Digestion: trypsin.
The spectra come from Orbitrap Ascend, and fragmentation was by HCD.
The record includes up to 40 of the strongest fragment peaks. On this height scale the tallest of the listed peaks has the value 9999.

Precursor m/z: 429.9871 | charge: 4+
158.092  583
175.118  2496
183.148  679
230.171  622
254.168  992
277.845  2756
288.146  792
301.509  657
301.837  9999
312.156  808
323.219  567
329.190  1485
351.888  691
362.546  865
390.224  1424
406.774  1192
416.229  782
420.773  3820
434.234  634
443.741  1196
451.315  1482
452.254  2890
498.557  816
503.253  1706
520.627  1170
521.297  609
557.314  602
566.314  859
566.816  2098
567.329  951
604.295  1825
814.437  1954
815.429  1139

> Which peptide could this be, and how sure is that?
* (tmtpro)-RRGNDPLTSSPGR - 99%

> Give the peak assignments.
  158.092 y(1)-NH3
  175.118 y(1)
  301.837 b(5)+++
  329.190 y(3)
  416.229 y(4)
  443.741 b(5)-NH3++
  452.254 b(5)++
  503.253 y(5)
  557.314 b(7)++
  604.295 y(6)
  814.437 y(8)

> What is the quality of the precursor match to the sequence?
That is an error of -9.2 ppm, since the calculated m/z is 429.9911.